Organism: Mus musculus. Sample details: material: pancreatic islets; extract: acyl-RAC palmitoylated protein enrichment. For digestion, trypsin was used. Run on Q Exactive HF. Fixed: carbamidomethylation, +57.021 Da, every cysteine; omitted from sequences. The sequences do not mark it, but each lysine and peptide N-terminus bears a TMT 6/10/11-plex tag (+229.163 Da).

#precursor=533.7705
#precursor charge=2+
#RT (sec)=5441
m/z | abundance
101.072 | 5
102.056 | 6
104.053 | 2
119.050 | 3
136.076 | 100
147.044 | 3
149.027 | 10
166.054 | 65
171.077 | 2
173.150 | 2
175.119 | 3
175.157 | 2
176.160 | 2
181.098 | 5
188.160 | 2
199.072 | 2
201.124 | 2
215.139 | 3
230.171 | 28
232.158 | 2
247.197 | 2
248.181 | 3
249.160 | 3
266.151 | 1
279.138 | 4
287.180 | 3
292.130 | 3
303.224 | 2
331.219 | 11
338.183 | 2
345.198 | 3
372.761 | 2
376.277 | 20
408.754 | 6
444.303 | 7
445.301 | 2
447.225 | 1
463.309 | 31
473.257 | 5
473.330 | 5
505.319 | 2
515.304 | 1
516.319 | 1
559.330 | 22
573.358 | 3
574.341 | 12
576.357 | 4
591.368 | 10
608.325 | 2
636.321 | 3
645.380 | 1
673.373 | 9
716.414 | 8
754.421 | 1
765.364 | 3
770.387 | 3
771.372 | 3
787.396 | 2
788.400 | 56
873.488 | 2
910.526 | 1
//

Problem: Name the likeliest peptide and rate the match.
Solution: TLDNDIM[Oxidation] 99%

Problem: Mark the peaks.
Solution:
166.054 → y1
279.138 → y2
331.219 → b1
444.303 → b2
559.330 → b3
673.373 → b4
788.400 → b5
102.056 → y1-CH4SO
215.139 → y2-CH4SO
770.387 → b5-H2O
771.372 → b5-NH3
303.224 → a1
645.380 → a4
104.053 → immonium M
230.171 → intact tag

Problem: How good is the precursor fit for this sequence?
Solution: m/z (calc) = 533.7680; error = +4.6 ppm.

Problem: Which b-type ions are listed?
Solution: b1, b2, b3, b4 and b5.